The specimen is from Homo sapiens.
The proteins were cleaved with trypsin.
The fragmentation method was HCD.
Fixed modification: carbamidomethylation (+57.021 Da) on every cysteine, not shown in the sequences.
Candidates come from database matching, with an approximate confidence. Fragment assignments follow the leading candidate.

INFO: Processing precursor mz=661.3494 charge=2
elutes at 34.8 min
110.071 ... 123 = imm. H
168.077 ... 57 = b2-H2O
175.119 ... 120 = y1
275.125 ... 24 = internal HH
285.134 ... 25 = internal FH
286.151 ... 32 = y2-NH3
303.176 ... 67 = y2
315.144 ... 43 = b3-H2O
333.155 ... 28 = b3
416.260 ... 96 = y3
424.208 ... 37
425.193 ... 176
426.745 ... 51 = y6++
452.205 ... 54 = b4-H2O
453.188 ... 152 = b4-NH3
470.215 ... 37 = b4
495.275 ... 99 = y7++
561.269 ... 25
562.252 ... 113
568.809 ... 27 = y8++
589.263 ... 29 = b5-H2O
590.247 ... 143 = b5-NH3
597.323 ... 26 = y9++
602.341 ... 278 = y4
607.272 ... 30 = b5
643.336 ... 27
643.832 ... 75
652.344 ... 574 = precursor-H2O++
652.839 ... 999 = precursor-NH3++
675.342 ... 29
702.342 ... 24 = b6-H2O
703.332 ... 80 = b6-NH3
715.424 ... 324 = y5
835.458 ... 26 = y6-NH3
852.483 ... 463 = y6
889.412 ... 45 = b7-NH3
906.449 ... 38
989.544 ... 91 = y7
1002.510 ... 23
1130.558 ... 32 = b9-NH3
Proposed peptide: QGFHHLWLQR (prob. 99%)
Monoisotopic mass: 1320.6840 Da
Mass error: +0.2 ppm
Bond coverage: 9 of 9
Protein match: U3 small nucleolar RNA-associated protein 4 homolog (UTP4, Q969X6)
Residues: 570-579
Neutral mass: 1320.684 Da
Residues the ladder does not order: none